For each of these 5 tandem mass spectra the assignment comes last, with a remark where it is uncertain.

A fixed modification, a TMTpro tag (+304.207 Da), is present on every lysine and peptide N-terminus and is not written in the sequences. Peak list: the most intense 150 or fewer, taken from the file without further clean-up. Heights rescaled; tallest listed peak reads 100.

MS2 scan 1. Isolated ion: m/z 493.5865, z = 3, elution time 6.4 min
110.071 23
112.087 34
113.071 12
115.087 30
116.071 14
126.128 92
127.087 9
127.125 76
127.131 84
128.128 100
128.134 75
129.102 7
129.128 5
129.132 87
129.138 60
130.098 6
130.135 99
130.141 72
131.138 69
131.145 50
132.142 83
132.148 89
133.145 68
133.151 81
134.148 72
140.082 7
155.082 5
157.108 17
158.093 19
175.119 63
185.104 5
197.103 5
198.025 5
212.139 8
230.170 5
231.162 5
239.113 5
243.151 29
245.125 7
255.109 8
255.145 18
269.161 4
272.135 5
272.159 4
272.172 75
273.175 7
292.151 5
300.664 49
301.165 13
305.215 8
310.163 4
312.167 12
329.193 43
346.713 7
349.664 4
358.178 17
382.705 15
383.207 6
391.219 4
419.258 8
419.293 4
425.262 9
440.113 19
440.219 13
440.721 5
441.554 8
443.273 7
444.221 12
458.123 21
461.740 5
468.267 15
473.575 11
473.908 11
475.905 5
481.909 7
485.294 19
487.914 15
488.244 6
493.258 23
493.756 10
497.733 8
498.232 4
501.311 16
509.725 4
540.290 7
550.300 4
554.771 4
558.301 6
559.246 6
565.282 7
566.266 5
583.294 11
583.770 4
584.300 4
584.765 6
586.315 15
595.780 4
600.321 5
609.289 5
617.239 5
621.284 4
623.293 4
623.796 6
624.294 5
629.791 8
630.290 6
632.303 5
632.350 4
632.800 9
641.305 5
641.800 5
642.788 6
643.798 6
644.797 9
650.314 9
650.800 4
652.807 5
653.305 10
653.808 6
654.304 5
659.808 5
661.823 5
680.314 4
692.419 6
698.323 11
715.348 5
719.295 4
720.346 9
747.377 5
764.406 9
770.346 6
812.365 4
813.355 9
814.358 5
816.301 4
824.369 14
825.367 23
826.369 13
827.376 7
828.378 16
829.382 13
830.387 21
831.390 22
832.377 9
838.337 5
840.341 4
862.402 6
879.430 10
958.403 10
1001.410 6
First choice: RGMDDDRGPR
Confidence: high, 99%
Annotation: 175.119 y1, 272.172 y2, 329.193 y3, 485.294 y4, 243.151 y4(2+), 600.321 y5, 300.664 y5(2+), 715.348 y6, 358.178 y6(2+), 509.725 y9(2+), 231.162 b1(2+), 764.406 b4, 382.705 b4(2+), 879.430 b5, 440.219 b5(2+), 497.733 b6(2+), 157.108 y1-H2O, 158.093 y1-NH3, 255.145 y2-NH3, 312.167 y3-NH3, 468.267 y4-NH3, 583.294 y5-NH3, 292.151 y5-NH3(2+), 698.323 y6-NH3, 349.664 y6-NH3(2+), 812.365 y7-H2O, 813.355 y7-NH3, 1001.410 y9-NH3, 501.311 b2-NH3, 632.350 b3-NH3, 747.377 b4-NH3, 862.402 b5-NH3, 595.780 b8-NH3(2+), 487.914 precursor-NH3(3+), 127.087 GP-CO internal, 155.082 GP internal, 272.135 DR internal, 112.087 imm. R-NH3, 305.215 cleaved tag, 126.128 reporter ion, 127.125 reporter ion, 127.131 reporter ion, 128.128 reporter ion, 128.134 reporter ion, 129.128 reporter ion, 129.132 reporter ion, 129.138 reporter ion, 130.135 reporter ion, 130.141 reporter ion, 131.138 reporter ion, 131.145 reporter ion, 132.142 reporter ion, 132.148 reporter ion, 133.145 reporter ion, 133.151 reporter ion, 134.148 reporter ion, 273.175 y2+i, 301.165 y5(2+)+i, 383.207 b4(2+)+i, 440.721 b5(2+)+i, 488.244 precursor-NH3(3+)+i, 498.232 b6(2+)+i, 584.300 y5-NH3+i, 814.358 y7-NH3+i

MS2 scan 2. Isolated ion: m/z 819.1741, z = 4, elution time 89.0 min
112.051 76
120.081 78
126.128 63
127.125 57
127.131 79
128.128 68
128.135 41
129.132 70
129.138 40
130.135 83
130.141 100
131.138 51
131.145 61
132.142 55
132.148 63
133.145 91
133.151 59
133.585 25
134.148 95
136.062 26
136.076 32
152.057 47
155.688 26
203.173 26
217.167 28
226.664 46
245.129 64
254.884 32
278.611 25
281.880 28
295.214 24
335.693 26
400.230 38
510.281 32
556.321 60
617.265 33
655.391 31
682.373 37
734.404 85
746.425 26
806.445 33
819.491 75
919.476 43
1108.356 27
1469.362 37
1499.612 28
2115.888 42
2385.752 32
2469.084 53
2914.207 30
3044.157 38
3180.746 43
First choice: ATAGEANVPFITVSGSEFLEM[Oxidation]FVGVGPAR
Confidence: low, 60%
Competing matches: other [low, 40%]
Annotation: 400.230 y4, 556.321 y6, 655.391 y7, 734.404 b5, 919.476 b7, 120.081 imm. F, 126.128 reporter ion, 127.125 reporter ion, 127.131 reporter ion, 128.128 reporter ion, 128.135 reporter ion, 129.132 reporter ion, 129.138 reporter ion, 130.135 reporter ion, 130.141 reporter ion, 131.138 reporter ion, 131.145 reporter ion, 132.142 reporter ion, 132.148 reporter ion, 133.145 reporter ion, 133.151 reporter ion, 134.148 reporter ion

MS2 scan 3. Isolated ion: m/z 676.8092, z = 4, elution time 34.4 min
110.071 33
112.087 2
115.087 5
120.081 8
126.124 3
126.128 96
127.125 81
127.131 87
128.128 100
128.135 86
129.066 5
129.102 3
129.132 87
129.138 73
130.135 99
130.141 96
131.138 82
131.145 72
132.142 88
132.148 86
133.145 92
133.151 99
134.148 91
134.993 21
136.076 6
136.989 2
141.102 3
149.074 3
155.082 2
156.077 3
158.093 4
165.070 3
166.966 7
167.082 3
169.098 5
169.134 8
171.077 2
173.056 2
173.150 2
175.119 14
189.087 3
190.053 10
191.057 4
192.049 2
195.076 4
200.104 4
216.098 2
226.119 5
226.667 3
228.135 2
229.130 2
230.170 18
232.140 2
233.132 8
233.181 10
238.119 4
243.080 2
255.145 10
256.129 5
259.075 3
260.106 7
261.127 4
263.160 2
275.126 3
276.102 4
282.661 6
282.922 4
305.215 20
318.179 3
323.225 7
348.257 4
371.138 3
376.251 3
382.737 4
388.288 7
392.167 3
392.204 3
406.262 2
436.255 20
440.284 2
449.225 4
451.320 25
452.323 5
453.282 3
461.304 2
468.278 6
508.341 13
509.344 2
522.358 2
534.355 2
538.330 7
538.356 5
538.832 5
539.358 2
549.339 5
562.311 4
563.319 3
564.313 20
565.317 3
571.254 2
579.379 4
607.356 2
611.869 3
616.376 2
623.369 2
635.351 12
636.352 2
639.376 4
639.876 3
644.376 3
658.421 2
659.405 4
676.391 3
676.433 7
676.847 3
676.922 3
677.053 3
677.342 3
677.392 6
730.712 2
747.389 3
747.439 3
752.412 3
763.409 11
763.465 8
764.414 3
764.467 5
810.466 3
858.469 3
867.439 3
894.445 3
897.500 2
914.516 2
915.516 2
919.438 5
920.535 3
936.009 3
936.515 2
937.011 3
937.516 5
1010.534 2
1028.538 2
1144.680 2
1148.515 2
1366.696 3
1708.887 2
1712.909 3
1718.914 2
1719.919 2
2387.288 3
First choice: MQAQMQM[Oxidation]QMQGGDGDGGALGHHV
Confidence: low, 55%
Competing matches: MQAQMQMQM[Oxidation]QGGDGDGGALGHHV [low, 40%]; MQAQM[Oxidation]QMQMQGGDGDGGALGHHV [very low, 5%]
Positional isomers that this scan does not fully resolve.
Annotation (best match): 255.145 y2, 392.204 y3, 449.225 y4, 562.311 y5, 747.389 y8, 919.438 y10, 1148.515 y13, 436.255 b1, 564.313 b2, 635.351 b3, 763.409 b4, 894.445 b5, 607.356 a3, 110.071 imm. H, 305.215 cleaved tag, 126.124 reporter ion, 126.128 reporter ion, 127.125 reporter ion, 127.131 reporter ion, 128.128 reporter ion, 128.135 reporter ion, 129.132 reporter ion, 129.138 reporter ion, 130.135 reporter ion, 130.141 reporter ion, 131.138 reporter ion, 131.145 reporter ion, 132.142 reporter ion, 132.148 reporter ion, 133.145 reporter ion, 133.151 reporter ion, 134.148 reporter ion, 563.319 y5+i, 565.317 b2+i, 636.352 b3+i, 764.414 b4+i

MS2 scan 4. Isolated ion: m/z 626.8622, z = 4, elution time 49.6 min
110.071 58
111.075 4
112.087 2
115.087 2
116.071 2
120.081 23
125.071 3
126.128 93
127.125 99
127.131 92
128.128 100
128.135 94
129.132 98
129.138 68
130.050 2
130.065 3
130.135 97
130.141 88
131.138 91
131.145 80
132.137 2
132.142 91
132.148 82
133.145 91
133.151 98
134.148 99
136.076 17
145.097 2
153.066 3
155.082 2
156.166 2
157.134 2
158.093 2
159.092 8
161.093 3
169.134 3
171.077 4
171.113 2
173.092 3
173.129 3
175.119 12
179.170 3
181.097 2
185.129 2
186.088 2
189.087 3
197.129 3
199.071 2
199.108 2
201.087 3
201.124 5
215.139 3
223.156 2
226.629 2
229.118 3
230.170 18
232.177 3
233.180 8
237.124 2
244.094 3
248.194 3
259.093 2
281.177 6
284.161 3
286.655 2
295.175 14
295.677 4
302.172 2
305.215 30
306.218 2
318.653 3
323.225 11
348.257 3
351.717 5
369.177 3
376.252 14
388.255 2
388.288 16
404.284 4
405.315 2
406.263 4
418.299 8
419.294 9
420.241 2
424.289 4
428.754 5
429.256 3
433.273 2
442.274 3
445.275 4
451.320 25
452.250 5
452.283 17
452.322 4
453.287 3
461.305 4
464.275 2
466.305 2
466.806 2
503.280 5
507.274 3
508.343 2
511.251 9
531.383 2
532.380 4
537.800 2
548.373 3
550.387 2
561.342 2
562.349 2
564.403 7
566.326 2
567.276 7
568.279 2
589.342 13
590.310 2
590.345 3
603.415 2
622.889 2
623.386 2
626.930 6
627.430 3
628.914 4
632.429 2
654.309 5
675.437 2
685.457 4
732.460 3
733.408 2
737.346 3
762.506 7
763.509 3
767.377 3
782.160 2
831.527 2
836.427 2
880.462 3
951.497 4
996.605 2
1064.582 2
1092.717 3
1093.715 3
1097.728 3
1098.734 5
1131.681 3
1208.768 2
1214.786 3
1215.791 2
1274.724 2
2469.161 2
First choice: FHLATAEWIAEPVRQK
Confidence: fairly high, 90%
Annotation: 451.320 y1, 466.305 y5(2+), 1131.681 y7, 622.889 y8(2+), 452.283 b1, 589.342 b2, 295.175 b2(2+), 351.717 b3(2+), 537.800 b7(2+), 562.349 y2-NH3, 428.754 b5-H2O(2+), 464.275 b6-H2O(2+), 424.289 a1, 561.342 a2, 110.071 imm. H, 112.087 imm. R-NH3, 120.081 imm. F, 159.092 imm. W, 305.215 cleaved tag, 126.128 reporter ion, 127.125 reporter ion, 127.131 reporter ion, 128.128 reporter ion, 128.135 reporter ion, 129.132 reporter ion, 129.138 reporter ion, 130.135 reporter ion, 130.141 reporter ion, 131.138 reporter ion, 131.145 reporter ion, 132.137 reporter ion, 132.142 reporter ion, 132.148 reporter ion, 133.145 reporter ion, 133.151 reporter ion, 134.148 reporter ion, 111.075 imm. H+i, 295.677 b2(2+)+i, 306.218 cleaved tag+i, 429.256 b5-H2O(2+)+i, 452.322 y1+i, 453.287 b1+i, 466.806 y5(2+)+i, 590.345 b2+i, 623.386 y8(2+)+i

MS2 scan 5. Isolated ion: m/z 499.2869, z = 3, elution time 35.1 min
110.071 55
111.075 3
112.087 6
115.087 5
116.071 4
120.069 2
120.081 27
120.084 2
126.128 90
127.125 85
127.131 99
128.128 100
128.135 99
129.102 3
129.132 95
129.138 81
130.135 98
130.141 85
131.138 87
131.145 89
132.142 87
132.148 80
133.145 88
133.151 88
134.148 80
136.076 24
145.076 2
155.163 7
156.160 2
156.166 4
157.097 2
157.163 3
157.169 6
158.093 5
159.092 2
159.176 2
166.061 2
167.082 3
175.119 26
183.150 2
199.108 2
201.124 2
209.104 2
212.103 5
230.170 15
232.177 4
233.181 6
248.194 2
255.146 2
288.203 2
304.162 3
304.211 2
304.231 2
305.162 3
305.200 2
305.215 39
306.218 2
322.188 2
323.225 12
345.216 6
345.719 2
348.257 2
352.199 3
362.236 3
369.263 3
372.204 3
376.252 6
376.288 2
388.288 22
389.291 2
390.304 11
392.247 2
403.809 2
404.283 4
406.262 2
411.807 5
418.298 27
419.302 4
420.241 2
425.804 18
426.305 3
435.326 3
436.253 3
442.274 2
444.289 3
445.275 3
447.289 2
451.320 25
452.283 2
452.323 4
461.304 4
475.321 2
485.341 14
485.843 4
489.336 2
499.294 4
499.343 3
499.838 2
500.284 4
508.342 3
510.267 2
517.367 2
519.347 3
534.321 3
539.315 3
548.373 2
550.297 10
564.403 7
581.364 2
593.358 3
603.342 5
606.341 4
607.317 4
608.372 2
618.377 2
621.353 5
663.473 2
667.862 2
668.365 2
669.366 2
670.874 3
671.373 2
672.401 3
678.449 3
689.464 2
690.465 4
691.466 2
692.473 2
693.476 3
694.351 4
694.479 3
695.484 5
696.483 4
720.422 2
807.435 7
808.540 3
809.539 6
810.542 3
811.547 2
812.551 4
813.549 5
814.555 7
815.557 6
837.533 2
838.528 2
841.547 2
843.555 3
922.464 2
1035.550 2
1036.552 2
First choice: RIDISPSTFR
Confidence: high, 99%
Annotation: 175.119 y1, 322.188 y2, 510.267 y4, 607.317 y5, 304.162 y5(2+), 694.351 y6, 807.435 y7, 922.464 y8, 1035.550 y9, 345.216 b3(2+), 445.275 b5(2+), 158.093 y1-NH3, 305.162 y2-NH3, 672.401 b3-NH3, 499.294 precursor(3+), 112.087 imm. R-NH3, 120.081 imm. F, 305.215 cleaved tag, 126.128 reporter ion, 127.125 reporter ion, 127.131 reporter ion, 128.128 reporter ion, 128.135 reporter ion, 129.132 reporter ion, 129.138 reporter ion, 130.135 reporter ion, 130.141 reporter ion, 131.138 reporter ion, 131.145 reporter ion, 132.142 reporter ion, 132.148 reporter ion, 133.145 reporter ion, 133.151 reporter ion, 134.148 reporter ion, 306.218 cleaved tag+i, 345.719 b3(2+)+i, 1036.552 y9+i

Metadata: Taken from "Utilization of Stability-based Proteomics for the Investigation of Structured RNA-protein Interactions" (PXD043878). Organism(s): Homo sapiens. Digestion of the proteins employed trypsin. The instrument in this experiment was Orbitrap Exploris 480; ions were fragmented by HCD.